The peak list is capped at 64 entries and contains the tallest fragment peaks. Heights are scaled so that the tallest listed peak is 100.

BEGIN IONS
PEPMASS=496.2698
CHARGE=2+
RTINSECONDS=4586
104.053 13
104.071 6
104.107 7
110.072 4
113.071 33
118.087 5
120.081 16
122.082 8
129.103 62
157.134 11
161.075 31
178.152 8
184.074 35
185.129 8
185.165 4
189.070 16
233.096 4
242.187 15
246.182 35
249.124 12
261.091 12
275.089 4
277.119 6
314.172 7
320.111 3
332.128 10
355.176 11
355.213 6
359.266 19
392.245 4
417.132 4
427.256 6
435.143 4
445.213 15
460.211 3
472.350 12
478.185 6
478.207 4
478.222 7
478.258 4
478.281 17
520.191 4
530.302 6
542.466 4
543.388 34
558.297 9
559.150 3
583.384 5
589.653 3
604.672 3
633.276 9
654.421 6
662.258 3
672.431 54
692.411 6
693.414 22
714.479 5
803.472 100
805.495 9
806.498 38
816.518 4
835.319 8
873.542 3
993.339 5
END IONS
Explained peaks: 118.087: y1 +V, 246.182: y2 +K, 359.266: y3 +L, 472.350: y4 +L, 543.388: y5 +A, 672.431: y6 +E, 803.472: y7 +M, 189.070: b2 +GM, 320.111: b3 +M, 520.191: b5 +EA, 633.276: b6 +L, 654.421: y6-H2O, 161.075: a2, 157.134: internal-AL-CO, 185.129: internal-AL, 233.096: internal-ME-CO, 242.187: internal-LK, 261.091: internal-ME, 314.172: internal-EAL, 332.128: internal-MEA, 427.256: internal-EALL, 445.213: internal-MEAL, 104.053: M immonium
ID: GMMEALLKV
How sure: 0.99
PTMs: none; Precursor error: +0.8 ppm; Matched intensity: 51%; Protein match: E3 ubiquitin-protein ligase HUWE1 (HUWE1, Q7Z6Z7); Stretches of unproven order: G1-M2

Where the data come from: Sample origin: Homo sapiens. Recorded for this sample: strain: HCT116; material: colon cancer cells. The peptides under study were measured in the absence of a protease digestion step. Measured on Orbitrap Fusion Lumos.